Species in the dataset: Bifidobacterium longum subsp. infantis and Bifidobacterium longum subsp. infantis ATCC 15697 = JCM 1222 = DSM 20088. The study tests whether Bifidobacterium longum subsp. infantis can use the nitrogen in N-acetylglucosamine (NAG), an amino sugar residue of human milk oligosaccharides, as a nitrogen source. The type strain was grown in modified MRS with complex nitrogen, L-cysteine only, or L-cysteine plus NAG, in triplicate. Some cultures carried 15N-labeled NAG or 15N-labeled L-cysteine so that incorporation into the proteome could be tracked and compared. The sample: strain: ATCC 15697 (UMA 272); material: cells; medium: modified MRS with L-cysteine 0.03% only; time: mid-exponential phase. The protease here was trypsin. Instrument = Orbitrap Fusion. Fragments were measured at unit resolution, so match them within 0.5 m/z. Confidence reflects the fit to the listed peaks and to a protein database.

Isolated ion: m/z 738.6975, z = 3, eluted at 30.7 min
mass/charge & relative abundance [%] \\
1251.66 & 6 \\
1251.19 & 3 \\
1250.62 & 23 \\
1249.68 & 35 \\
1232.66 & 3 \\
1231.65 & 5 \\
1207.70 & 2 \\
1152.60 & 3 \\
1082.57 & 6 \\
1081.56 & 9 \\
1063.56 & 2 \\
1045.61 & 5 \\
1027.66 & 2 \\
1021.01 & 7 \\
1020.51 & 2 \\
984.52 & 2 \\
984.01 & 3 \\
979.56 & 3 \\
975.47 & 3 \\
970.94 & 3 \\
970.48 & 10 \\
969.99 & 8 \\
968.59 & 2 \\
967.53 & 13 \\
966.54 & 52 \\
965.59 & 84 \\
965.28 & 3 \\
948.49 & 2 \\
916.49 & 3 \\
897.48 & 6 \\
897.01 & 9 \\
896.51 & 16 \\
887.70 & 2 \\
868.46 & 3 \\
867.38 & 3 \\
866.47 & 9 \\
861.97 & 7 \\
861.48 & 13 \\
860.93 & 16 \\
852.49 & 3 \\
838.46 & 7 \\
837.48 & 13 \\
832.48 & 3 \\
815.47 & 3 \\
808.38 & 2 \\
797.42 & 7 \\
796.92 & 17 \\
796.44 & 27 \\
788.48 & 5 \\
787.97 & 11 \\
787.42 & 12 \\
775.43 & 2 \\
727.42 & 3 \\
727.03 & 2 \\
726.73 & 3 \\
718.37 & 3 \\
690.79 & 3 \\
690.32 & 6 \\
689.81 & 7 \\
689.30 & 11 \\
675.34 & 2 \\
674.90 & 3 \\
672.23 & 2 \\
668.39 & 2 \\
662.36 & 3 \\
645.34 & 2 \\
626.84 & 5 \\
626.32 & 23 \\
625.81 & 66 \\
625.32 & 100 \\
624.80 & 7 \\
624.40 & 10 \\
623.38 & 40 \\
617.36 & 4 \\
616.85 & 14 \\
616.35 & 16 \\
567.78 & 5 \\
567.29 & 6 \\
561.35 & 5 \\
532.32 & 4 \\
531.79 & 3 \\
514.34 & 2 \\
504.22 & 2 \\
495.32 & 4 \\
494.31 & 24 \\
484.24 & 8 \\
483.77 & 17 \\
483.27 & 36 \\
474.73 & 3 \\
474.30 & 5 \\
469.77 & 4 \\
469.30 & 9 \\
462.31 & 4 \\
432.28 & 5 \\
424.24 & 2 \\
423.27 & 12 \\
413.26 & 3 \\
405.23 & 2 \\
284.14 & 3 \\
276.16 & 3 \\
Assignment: FTGRPGSYVPADETIEAFTR, almost certain, 99%
Mods: none; Matched intensity: 50%; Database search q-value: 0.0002; From protein: ATP synthase subunit beta (atpD, B7GTZ3); Protein positions: 435-454; Protein's organism: Bifidobacterium longum; Precursor neutral mass: 2213.071 Da
Ion assignments: 276.16 is y2; 405.23 is y3-H2O; 423.27 is y3; 424.24 is y3 iso1; 462.31 is b4; 483.27 is b9++; 494.31 is y4; 495.32 is y4 iso1; 531.79 is b10++; 567.29 is b11++; 616.35 is b6; 623.38 is y5; 624.40 is y5 iso1; 674.90 is y12++; 689.30 is b13++; 787.42 is b15-H2O++; 796.44 is b15++; 837.48 is y7; 860.93 is b16++; 866.47 is b8; 867.38 is b8 iso1; 896.51 is b17++; 965.59 is b9; 966.54 is y8; 967.53 is y8 iso1; 969.99 is b18++; 1020.51 is b19++; 1063.56 is y9-H2O; 1081.56 is y9; 1082.57 is y9 iso1; 1152.60 is y10; 1249.68 is y11; 1250.62 is y11 iso1